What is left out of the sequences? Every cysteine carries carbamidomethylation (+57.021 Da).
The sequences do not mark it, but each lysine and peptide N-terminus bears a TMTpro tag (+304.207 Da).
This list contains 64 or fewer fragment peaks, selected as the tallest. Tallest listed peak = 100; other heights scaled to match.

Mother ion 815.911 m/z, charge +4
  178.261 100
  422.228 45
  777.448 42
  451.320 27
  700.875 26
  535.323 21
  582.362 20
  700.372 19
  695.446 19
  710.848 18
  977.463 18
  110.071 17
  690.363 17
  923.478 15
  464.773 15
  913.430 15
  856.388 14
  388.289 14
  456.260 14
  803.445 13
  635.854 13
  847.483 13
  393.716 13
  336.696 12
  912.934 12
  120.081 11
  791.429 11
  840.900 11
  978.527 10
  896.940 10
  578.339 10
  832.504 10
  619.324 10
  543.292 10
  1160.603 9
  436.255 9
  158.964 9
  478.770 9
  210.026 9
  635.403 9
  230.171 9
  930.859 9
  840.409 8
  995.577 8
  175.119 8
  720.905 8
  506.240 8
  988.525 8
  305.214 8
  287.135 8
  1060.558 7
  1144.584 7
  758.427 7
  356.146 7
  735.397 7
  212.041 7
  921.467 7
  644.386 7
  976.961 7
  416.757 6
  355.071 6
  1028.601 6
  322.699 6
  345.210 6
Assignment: MVHNGIEYGDMQLICEAYHLMK - 99%
Molecular formula: C131[13C]14H228N32[15N]4O40S4
Calculated mass: 3259.6147 Da
Cleavages seen: 15 of 21
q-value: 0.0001
Ions assigned:
451.320 → y1 +K
582.362 → y2 +M
695.446 → y3 +L
832.504 → y4 +H
416.757 → y4++
995.577 → y5 +Y
791.429 → y10++
436.255 → b1 +M
535.323 → b2 +V
336.696 → b3++ +H
393.716 → b4++ +N
422.228 → b5++ +G
478.770 → b6++ +I
543.292 → b7++ +E
710.848 → b10++ +YGD
896.940 → b13++ +MQL
644.386 → a3
110.071 → H immonium
305.214 → intact tag

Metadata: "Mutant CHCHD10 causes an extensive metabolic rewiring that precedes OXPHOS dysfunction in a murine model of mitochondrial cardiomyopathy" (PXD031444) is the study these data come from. organism=Mus musculus. Conditions of this sample: material: heart. The digestion used trypsin. Data were collected with HCD fragmentation on Orbitrap Fusion Lumos.